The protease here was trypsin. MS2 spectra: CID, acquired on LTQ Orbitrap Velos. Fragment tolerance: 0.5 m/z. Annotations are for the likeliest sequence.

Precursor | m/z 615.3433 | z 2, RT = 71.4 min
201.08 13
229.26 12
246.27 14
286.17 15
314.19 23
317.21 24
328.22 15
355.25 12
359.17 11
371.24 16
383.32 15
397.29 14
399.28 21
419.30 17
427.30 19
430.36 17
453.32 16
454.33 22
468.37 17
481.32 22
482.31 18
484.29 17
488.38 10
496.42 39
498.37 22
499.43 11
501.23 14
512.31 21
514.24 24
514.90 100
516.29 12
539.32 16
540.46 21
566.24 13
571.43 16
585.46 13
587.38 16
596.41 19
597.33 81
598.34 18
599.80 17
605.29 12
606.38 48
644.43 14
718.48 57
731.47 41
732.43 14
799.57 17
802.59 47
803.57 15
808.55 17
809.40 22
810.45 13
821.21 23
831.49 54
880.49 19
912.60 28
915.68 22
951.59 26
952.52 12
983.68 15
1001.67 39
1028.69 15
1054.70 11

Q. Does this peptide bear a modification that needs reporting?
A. No modifications to list.

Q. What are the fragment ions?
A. 246.27 is y2+ +AR, 359.17 is y3+ +L, 488.38 is y4+ +E, 718.48 is y6+ +TE, 831.49 is y7+ +L, 1001.67 is y9+ +GL, 286.17 is b3+ +VEG, 399.28 is b4+ +L, 512.31 is b5+ +L, 201.08 is a2+, 371.24 is a4+, 229.26 is b2+ or y2-NH3+, 606.38 is precursor-H2O++

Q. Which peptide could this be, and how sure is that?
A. VEGLLTEELAR
Conf.: 99%